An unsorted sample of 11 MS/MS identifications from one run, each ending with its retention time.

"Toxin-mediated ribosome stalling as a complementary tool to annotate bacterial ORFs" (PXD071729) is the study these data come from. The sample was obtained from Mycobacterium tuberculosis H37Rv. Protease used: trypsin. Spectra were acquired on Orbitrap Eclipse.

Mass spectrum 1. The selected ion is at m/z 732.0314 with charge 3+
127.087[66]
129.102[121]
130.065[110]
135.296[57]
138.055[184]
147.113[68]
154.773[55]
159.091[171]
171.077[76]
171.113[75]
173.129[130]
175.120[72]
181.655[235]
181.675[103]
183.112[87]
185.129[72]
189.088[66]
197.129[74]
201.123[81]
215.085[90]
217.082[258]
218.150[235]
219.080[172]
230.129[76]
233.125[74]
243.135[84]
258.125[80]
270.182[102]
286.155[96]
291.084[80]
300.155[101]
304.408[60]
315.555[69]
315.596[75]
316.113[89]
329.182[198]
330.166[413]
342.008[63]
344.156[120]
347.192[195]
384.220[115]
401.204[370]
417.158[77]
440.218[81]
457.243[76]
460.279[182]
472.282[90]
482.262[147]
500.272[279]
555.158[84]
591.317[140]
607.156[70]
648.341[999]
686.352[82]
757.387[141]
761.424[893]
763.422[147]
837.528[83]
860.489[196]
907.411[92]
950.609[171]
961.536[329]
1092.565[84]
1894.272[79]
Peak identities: 147.11 y1, 218.15 y2, 347.19 y3, 460.28 y4, 591.32 y5, 648.34 y6, 761.42 y7, 860.49 y8, 961.54 y9, 217.08 b2, 330.17 b3, 401.20 b4, 500.27 b5, 686.35 b6, 757.39 b7, 129.10 y1-H2O, 201.12 y2-NH3, 329.18 y3-H2O, 482.26 b5-H2O, 189.09 a2, 171.11 internal AV, 185.13 internal LA, 230.13 internal WA-CO, 243.14 internal IE, 258.13 internal WA, 270.18 internal VIG, 286.16 internal VW, 300.16 internal DLA, 316.11 internal AED, 417.16 internal AEDT, 159.09 W immonium
Likeliest peptide: TDLAVWAEDTMTVIGMIEAK, 99%
RT (min): 128.7

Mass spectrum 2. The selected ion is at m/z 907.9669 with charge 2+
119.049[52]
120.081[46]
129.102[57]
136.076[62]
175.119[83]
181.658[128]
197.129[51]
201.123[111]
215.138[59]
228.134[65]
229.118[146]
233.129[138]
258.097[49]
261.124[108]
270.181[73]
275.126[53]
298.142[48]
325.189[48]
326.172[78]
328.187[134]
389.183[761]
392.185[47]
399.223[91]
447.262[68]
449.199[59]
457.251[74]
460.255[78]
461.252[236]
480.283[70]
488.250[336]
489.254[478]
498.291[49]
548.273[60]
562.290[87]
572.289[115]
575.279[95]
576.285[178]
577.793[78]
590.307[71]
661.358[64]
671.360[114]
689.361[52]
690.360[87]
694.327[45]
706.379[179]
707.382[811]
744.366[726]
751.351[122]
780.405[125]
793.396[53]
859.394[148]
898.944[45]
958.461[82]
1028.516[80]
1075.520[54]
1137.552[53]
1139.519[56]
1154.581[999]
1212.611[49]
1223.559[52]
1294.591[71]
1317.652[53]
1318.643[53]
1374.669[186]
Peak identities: 175.12 y1, 461.25 y4, 744.37 y7, 859.39 y8, 958.46 y9, 1154.58 y11, 577.79 y11++, 1317.65 y12, 1374.67 y13, 229.12 b2, 328.19 b3, 498.29 b5, 661.36 b6, 1137.55 y11-NH3, 480.28 b5-H2O, 201.12 a2, 270.18 internal VLG, 136.08 Y immonium
Likeliest peptide: EVVLGYPVVDPADTGQR, 99%
RT (min): 89.2

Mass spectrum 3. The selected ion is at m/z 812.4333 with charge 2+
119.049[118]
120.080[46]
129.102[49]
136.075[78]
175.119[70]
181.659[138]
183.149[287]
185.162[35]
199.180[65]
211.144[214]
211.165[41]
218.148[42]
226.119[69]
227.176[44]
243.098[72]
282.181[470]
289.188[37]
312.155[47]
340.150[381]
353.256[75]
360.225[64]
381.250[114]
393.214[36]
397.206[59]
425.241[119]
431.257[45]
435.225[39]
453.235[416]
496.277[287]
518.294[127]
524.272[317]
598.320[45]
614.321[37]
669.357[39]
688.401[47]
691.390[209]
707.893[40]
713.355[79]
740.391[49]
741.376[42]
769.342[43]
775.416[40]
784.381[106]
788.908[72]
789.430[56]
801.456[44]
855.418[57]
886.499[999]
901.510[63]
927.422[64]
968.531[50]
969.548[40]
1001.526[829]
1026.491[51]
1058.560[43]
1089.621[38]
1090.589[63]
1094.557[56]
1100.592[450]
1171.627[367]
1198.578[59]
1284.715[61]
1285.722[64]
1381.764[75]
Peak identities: 218.15 y2, 289.19 y3, 360.23 y4, 431.26 y5, 518.29 y6, 688.40 y8, 886.50 y10, 1001.53 y11, 1100.59 y12, 1171.63 y13, 1284.72 y14, 1381.76 y15, 691.39 y15++, 243.10 b2, 340.15 b3, 453.24 b4, 524.27 b5, 129.10 y1-H2O, 435.23 b4-H2O, 312.16 a3, 425.24 a4, 496.28 a5, 183.15 internal PL-CO, 211.14 internal PL, 282.18 internal PLA, 381.25 internal PLAV, 1285.72 y14 M+1
Likeliest peptide: [+42.0106]-AEPLAVDPTGLSAAAAK, 99%
RT (min): 90.7

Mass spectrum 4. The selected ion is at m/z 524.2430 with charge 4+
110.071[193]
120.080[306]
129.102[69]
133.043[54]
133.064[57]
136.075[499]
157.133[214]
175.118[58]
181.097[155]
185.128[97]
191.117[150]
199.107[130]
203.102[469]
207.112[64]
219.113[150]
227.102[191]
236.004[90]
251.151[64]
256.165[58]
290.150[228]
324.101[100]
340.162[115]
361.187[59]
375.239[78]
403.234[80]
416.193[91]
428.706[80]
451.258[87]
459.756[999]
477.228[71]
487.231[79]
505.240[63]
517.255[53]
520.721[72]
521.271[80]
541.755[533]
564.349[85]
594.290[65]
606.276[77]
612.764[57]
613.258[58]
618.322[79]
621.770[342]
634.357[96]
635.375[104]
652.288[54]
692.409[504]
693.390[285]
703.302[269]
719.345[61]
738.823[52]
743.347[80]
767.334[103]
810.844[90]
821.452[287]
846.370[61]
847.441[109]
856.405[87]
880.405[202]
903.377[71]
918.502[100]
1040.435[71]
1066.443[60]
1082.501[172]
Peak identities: 203.10 y2, 340.16 y3, 719.35 y6, 856.41 y7, 428.71 y7++, 1082.50 y9, 541.76 y9++, 621.77 y10++, 703.30 y11++, 738.82 y12++, 767.33 y13++, 810.84 y14++, 846.37 y15++, 219.11 b2, 290.15 b3, 403.23 b4, 618.32 b7, 612.76 y10-H2O++, 191.12 a2, 375.24 a4, 157.13 internal AI-CO, 185.13 internal AI, 199.11 internal PE-CO, 227.10 internal PE, 251.15 internal HL, 256.17 internal AAI, 324.10 internal YC[+57.0215], 517.26 internal HLEH, 743.35 internal PEHLEH, 110.07 H immonium, 120.08 F immonium, 133.04 C(cam) immonium, 136.08 Y immonium
Likeliest peptide: FAAIASGAYC[+57.0215]PEHLEHHPS, 99%
Another precursor seems to contribute: GAPEGALYLR [z=2] - 175.12 y1, 564.35 y4, 692.41 y6, 821.45 y7, 918.50 y8
RT (min): 64.2

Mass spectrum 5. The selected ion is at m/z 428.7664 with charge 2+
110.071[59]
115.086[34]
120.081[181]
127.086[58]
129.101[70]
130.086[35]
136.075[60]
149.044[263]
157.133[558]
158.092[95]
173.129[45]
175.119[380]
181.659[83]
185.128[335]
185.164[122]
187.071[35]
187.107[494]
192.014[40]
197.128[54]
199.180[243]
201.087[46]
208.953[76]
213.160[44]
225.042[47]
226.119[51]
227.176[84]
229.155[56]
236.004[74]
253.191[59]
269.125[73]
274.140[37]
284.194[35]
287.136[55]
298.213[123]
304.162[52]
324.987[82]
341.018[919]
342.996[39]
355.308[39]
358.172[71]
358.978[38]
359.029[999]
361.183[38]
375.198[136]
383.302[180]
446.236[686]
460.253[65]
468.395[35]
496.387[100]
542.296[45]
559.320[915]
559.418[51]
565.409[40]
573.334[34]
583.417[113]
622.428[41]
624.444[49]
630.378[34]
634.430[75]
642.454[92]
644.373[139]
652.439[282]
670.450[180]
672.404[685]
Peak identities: 175.12 y1, 304.16 y2, 375.20 y3, 446.24 y4, 559.32 y5, 672.40 y6, 185.13 b2, 298.21 b3, 158.09 y1-NH3, 287.14 y2-NH3, 358.17 y3-NH3, 542.30 y5-NH3, 157.13 a2
Likeliest peptide: ALILAAER, 99%
RT (min): 60.0

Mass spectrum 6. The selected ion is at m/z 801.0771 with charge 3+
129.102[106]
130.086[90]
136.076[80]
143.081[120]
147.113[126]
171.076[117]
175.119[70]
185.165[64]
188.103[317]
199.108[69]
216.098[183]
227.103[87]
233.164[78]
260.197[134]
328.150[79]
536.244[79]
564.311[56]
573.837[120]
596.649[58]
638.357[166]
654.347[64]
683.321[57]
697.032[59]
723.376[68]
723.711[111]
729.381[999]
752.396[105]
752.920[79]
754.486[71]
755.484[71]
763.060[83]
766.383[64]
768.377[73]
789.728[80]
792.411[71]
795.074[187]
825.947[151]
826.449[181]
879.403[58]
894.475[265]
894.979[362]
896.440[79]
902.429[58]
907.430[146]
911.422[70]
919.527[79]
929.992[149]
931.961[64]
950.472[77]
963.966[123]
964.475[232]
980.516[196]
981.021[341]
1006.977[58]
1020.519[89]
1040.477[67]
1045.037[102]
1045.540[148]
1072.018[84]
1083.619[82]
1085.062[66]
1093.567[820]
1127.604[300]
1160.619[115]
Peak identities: 147.11 y1, 260.20 y2, 919.53 y9, 573.84 y11++, 638.36 y12++, 825.95 y15++, 894.48 y16++, 929.99 y17++, 980.52 y18++, 1045.04 y19++, 697.03 y19+++, 1093.57 y20++, 729.38 y20+++, 763.06 y21+++, 216.10 b2, 129.10 y1-H2O, 130.09 y1-NH3, 1085.06 y20-NH3++, 188.10 a2, 795.07 prec-H2O+++, 328.15 internal TPE, 536.24 internal PETAH, 136.08 Y immonium, 826.45 y15++ M+1, 894.98 y16++ M+1, 981.02 y18++ M+1, 1045.54 y19++ M+1
Likeliest peptide: NTPETAHFLDEARPTYAGGLLK, 99%
RT (min): 87.1

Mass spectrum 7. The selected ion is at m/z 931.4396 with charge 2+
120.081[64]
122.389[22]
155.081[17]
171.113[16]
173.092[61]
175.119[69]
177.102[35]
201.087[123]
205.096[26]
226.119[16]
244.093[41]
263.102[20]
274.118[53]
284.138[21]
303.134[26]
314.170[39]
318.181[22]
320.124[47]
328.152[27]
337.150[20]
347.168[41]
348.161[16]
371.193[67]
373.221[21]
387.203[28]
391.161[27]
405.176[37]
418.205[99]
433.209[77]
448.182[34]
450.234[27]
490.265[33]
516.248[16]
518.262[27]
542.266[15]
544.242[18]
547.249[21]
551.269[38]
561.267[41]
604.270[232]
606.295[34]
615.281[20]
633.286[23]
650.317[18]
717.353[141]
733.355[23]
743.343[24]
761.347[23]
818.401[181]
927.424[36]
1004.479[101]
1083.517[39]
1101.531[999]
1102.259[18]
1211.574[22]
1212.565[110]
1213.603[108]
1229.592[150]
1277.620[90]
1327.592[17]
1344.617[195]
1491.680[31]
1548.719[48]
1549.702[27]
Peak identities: 175.12 y1, 347.17 y3, 418.21 y4, 547.25 y5, 604.27 y6, 717.35 y7, 818.40 y8, 1004.48 y9, 1101.53 y10, 551.27 y10++, 1229.59 y11, 1344.62 y12, 1491.68 y13, 1548.72 y14, 201.09 b2, 314.17 b3, 371.19 b4, 518.26 b5, 633.29 b6, 761.35 b7, 1083.52 y10-H2O, 542.27 y10-H2O++, 1211.57 y11-H2O, 1212.57 y11-NH3, 606.30 y11-H2O++, 1327.59 y12-NH3, 615.28 b6-H2O, 743.34 b7-H2O, 173.09 a2, 490.27 a5, 733.36 a7, 171.11 internal IG, 177.10 internal GF-CO, 205.10 internal GF, 226.12 internal QP, 244.09 internal DQ, 263.10 internal FD, 284.14 internal PW, 318.18 internal IGF, 320.12 internal GFD, 391.16 internal FDQ, 433.21 internal IGFD, 448.18 internal GFDQ, 120.08 F immonium
Likeliest peptide: AEIGFDQPWTLGEAGDR, 99%
RT (min): 95.7

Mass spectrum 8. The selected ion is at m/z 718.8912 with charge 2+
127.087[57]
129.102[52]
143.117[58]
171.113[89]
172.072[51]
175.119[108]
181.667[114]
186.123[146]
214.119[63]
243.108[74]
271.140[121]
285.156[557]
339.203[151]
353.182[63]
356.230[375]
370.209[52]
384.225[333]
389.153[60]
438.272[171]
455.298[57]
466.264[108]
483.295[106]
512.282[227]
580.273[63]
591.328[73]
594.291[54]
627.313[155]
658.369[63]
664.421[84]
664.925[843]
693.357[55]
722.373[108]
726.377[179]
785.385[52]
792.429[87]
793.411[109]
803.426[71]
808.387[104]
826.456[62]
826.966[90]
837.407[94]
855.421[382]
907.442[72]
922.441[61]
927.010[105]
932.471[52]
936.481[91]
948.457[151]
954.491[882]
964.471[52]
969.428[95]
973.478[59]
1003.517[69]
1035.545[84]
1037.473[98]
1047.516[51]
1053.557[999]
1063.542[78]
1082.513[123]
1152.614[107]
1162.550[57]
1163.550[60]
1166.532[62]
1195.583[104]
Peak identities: 512.28 y4, 627.31 y5, 726.38 y6, 855.42 y7, 954.49 y8, 1053.56 y9, 171.11 b2, 285.16 b3, 384.23 b4, 483.30 b5, 129.10 y1-H2O, 837.41 y7-H2O, 936.48 y8-H2O, 1035.55 y9-H2O, 466.26 b5-NH3, 143.12 a2, 356.23 a4, 455.30 a5, 172.07 internal GN, 186.12 internal NV-CO, 214.12 internal NV, 271.14 internal GNV, 370.21 internal GNVV
Likeliest peptide: LGNVVVEVDHLDK, 99%
Another precursor seems to contribute: GLTEDEAMAM[+15.9949]VVR [z=2] - 175.12 y1, 591.33 y5, 722.37 y6, 793.41 y7, 1037.47 y9
RT (min): 72.6

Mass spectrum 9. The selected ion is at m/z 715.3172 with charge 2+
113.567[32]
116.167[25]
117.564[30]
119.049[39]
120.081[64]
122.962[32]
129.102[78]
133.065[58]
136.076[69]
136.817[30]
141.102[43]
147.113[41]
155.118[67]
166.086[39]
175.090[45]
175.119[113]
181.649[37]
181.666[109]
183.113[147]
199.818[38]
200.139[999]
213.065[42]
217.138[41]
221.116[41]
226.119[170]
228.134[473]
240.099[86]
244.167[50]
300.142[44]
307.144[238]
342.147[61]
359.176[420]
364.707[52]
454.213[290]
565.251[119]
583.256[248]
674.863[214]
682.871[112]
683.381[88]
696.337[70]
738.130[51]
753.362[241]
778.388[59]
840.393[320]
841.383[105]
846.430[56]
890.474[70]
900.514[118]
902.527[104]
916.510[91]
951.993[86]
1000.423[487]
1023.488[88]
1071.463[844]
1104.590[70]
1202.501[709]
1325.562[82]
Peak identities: 147.11 y1, 307.14 y2, 454.21 y3, 583.26 y4, 696.34 y5, 753.36 y6, 840.39 y7, 1000.42 y8, 1071.46 y9, 1202.50 y10, 228.13 b2, 359.18 b3, 129.10 y1-H2O, 565.25 y4-H2O, 342.15 b3-NH3, 200.14 a2, 120.08 F immonium
Likeliest peptide: NLMAC[+57.0215]SGIEFC[+57.0215]K, 99%
RT (min): 79.0

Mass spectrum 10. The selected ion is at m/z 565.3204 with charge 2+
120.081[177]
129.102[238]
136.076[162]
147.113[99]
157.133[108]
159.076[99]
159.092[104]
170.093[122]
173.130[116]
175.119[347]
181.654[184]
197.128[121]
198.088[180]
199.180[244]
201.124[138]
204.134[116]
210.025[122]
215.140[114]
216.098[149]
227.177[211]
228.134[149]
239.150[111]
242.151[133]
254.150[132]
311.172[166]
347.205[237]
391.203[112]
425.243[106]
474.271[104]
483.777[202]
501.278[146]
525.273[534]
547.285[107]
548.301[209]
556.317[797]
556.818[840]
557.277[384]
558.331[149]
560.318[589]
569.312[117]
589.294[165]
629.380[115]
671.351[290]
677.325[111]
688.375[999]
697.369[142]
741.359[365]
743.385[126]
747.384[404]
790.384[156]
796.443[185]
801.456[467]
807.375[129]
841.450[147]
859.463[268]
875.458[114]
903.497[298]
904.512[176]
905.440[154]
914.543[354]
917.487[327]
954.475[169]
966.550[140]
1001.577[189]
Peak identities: 175.12 y1, 347.21 y3, 560.32 y5, 688.38 y6, 801.46 y7, 914.54 y8, 1001.58 y9, 216.10 b2, 671.35 y6-NH3, 198.09 b2-H2O, 311.17 b3-H2O, 425.24 b4-NH3, 556.32 prec-H2O++, 556.82 prec-H2O++ M+1
Likeliest peptide: QSLLQNVTAR, 99%
RT (min): 65.7

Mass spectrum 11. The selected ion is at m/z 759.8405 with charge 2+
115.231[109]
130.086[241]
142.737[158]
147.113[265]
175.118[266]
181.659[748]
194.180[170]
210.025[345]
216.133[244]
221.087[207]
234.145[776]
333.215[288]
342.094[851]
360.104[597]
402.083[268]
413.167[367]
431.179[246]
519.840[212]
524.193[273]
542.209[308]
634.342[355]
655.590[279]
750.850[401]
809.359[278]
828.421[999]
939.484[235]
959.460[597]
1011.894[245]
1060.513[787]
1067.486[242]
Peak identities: 147.11 y1, 234.15 y2, 333.22 y3, 634.34 y6, 828.42 y8, 959.46 y9, 1060.51 y10, 360.10 b3, 130.09 y1-NH3, 216.13 y2-H2O, 342.09 b3-H2O, 542.21 b5-H2O, 431.18 internal DDVT
Likeliest peptide: EDDVTMGHEATVSK, 99%
RT (min): 37.8